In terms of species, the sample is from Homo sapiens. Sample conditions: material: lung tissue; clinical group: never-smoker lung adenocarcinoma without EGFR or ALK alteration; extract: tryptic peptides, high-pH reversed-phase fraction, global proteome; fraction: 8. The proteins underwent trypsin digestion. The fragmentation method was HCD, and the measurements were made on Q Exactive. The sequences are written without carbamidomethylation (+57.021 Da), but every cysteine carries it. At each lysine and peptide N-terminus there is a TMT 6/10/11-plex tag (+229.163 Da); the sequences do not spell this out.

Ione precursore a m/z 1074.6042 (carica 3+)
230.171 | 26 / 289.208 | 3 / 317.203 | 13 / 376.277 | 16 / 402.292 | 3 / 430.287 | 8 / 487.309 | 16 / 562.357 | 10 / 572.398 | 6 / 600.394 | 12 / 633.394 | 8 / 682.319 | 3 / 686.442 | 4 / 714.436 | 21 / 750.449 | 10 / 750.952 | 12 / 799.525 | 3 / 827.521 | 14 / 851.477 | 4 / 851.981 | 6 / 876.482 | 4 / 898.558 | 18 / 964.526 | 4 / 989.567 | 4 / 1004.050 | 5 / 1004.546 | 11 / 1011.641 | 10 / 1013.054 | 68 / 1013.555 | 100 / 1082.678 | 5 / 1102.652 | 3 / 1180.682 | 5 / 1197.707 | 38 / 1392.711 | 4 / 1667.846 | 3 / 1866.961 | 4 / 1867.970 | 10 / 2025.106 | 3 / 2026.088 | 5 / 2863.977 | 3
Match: SLGLNLALADPPESDRLQILNEAWK, near certain, 99%
PTMs: only the fixed ones
Calculated monoisotopic mass: 3220.7862 Da
Precursor mass error: +1.4 ppm
Bond coverage: 19 of 24
From protein: VPS35 endosomal protein-sorting factor-like (VPS35L, Q7Z3J2)
Position in protein: 467-491
Species: Homo sapiens
Order not fixed by the main ion series: P12-E13, S14-D15, R16-Q18, N21-E22
Annotation: 230.171 [cleaved tag], 289.208 [a1], 317.203 [b1], 376.277 [y1], 402.292 [a2], 430.287 [b2], 487.309 [b3], 562.357 [y2], 572.398 [a4], 600.394 [b4], 633.394 [y3], 682.319 [internal PPESDR], 686.442 [a5], 714.436 [b5], 750.449 [y10²⁺], 750.952 [y10²⁺ isotope], 799.525 [a6], 827.521 [b6], 851.477 [y12²⁺], 851.981 [y12²⁺ isotope], 876.482 [y5], 898.558 [b7], 964.526 [y14²⁺], 989.567 [y6], 1004.050 [y15-H2O²⁺], 1004.546 [y15-NH3²⁺], 1011.641 [b8], 1013.054 [y15²⁺], 1013.555 [y15²⁺ isotope], 1082.678 [b9], 1102.652 [y7], 1180.682 [b10-NH3], 1197.707 [b10], 2025.106 [y15]